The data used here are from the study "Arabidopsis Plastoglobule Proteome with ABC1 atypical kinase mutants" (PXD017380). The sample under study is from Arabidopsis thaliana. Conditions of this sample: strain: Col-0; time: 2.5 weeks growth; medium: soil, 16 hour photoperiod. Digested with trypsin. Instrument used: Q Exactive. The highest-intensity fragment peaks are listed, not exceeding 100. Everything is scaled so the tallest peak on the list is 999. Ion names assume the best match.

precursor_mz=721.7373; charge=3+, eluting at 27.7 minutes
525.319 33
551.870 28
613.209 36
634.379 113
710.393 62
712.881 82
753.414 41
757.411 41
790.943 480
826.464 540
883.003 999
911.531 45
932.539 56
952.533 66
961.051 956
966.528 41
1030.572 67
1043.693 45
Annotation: 883.003 (y17++), 961.051 (y19++), 826.464 (y16++), 790.943 (y15++), 634.379 (y12++), 952.533 (y19-NH3++), 932.539 (y18++), 911.531 (y9), 525.319 (y5)
Top candidate: NQGVIAPTDRTVVVSTAHGLK, 90%
Elemental formula: C93H159N29O30
Calculated mass: 2162.1808 Da
Precursor mass error: +4.3 ppm
Intensity explained: 88%
Backbone bonds with an ion: 8 of 20
Residues the ladder does not order: N1-Q2, P7-D9, R10-V12, V13-T16, A17-K21